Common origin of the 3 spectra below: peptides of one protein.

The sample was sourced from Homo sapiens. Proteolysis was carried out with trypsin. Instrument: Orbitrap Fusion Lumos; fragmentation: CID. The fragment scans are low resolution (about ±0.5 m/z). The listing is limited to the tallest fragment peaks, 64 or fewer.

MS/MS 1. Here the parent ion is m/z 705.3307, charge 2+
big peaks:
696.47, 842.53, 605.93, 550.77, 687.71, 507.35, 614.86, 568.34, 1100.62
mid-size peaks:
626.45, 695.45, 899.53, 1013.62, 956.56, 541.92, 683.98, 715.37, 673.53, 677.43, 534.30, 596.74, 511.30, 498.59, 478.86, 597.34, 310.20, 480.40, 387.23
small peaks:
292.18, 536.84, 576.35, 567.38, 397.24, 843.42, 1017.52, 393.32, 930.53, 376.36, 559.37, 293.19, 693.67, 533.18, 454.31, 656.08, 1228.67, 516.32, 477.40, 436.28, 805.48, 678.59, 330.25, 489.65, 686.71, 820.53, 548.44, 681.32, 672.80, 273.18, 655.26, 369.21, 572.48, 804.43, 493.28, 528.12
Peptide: [TMT6plex]-YSSQFGGGSQY (confident)
Peak assignments:
310.20: y_2 +QY
397.24: y_3 +S
454.31: y_4 +G
511.30: y_5 +G
568.34: y_6 +G
715.37: y_7 +F
930.53: y_9 +SQ
1017.52: y_10 +S
393.32: b_1 +[TMT6plex]-Y
480.40: b_2 +S
567.38: b_3 +S
695.45: b_4 +Q
842.53: b_5 +F
899.53: b_6 +G
956.56: b_7 +G
1013.62: b_8 +G
1100.62: b_9 +S
1228.67: b_10 +Q
292.18: y_2-18
436.28: y_4-18
493.28: y_5-18
677.43: b_4-18
696.47: precursor-18^2
678.59: b_4-18 M+1

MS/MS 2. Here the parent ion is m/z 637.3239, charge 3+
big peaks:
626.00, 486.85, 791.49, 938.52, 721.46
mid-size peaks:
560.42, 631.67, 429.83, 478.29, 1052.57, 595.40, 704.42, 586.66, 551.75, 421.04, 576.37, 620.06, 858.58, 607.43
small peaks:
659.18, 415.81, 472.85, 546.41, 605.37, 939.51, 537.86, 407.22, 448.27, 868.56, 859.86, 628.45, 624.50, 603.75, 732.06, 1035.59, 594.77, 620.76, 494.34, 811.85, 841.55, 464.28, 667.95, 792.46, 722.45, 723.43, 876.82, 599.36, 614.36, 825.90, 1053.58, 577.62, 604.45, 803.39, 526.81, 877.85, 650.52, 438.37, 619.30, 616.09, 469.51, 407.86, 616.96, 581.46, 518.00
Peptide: [TMT6plex]-TYINHNFSQQC[Carbamidomethyl]LR (confident)
Peak assignments:
448.27: y_3 +C[Carbamidomethyl]LR
576.37: y_4 +Q
704.42: y_5 +Q
791.49: y_6 +S
938.52: y_7 +F
1052.57: y_8 +N
526.81: y_8^2
494.34: b_2 +[TMT6plex]-TY
607.43: b_3 +I
721.46: b_4 +N
858.58: b_5 +H
429.83: b_5^2
486.85: b_6^2 +N
560.42: b_7^2 +F
667.95: b_9^2 +SQ
732.06: b_10^2 +Q
868.56: b_12^2 +C[Carbamidomethyl]L
841.55: b_5-17
551.75: b_7-18^2 or b_7-17^2
631.67: precursor-18^3
722.45: b_4 M+1
792.46: y_6 M+1
939.51: y_7 M+1
1053.58: y_8 M+1

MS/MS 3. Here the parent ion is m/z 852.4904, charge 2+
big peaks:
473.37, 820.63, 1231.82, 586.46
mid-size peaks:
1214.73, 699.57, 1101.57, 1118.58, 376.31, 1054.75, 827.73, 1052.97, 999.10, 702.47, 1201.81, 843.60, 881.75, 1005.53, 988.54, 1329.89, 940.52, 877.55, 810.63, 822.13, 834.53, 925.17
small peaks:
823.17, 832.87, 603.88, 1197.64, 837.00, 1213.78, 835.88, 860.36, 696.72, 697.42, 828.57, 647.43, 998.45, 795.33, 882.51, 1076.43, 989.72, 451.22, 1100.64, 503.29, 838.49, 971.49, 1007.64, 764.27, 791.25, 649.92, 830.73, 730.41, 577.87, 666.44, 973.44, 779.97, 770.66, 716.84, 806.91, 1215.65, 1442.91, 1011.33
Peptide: NM[Oxidation]LQFNLQILPK[TMT6plex] (confident)
Peak assignments:
376.31: y_1 +K[TMT6plex]
473.37: y_2 +P
586.46: y_3 +L
699.57: y_4 +I
827.73: y_5 +Q
1054.75: y_7 +NL
1201.81: y_8 +F
1329.89: y_9 +Q
1442.91: y_10 +L
503.29: b_4
764.27: b_6 +FN
877.55: b_7 +L
1005.53: b_8 +Q
1118.58: b_9 +I
1231.82: b_10 +L
810.63: y_5-17
860.36: b_7-17
988.54: b_8-17
1100.64: b_9-18
1101.57: b_9-17
1213.78: b_10-18
1214.73: b_10-17
843.60: precursor-18^2
828.57: y_5 M+1
989.72: b_8-17 M+1
1215.65: b_10-17 M+1

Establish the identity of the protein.
Eukaryotic translation initiation factor 3 subunit D (EIF3D, O15371).

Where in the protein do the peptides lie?
YSSQFGGGSQY (59-69), NMLQFNLQILPK (113-124), TYINHNFSQQCLR (317-329).

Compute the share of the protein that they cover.
7% coverage, from 36 of 548 residues.